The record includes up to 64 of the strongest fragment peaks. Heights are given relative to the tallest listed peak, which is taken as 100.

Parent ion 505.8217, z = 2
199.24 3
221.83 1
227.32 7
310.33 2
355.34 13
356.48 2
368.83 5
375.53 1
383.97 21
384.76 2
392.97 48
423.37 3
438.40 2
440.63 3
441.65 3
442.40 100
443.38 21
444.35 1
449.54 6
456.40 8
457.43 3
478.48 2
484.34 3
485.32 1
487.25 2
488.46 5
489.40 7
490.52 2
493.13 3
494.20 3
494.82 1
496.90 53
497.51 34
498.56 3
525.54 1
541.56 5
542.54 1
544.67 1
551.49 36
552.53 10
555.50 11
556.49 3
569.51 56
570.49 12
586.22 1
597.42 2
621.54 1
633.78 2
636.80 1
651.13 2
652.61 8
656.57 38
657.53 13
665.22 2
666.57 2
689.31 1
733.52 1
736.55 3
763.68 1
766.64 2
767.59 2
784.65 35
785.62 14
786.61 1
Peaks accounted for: y4 442.40 | y5 555.50 | y6 656.57 | y7 784.65 | y7++ 392.97 | y8++ 449.54 | b2 227.32 | b3 355.34 | b4 456.40 | b5 569.51 | y7-H2O 766.64 | y7-H2O++ 383.97 | b4-H2O 438.40 | b5-H2O 551.49 | a2 199.24 | a5 541.56 | precursor-H2O++ 496.90 | b3 13C 356.48 | y4 13C 443.38 | b4 13C 457.43 | b5-H2O 13C 552.53 | y5 13C 556.49 | b5 13C 570.49 | y6 13C 657.53 | y7 13C 785.62
Best candidate: ILQTIPLGR
Match confidence: very high
Modifications: none
Calculated mass: 1009.6284 Da
Matched intensity: 81%
Bonds covered: 5 of 8
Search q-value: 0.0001
Observed mass: 1009.629 Da

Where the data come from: Organism: Selaginella moellendorffii. Conditions of this sample: run type: fraction series; material: green tissue; extract: native protein extract, size exclusion chromatography; fraction: SEC fraction 26. Peptides were generated by digestion with trypsin. Source instrument: Orbitrap Fusion Lumos. The fragment scans are low resolution (about ±0.5 m/z).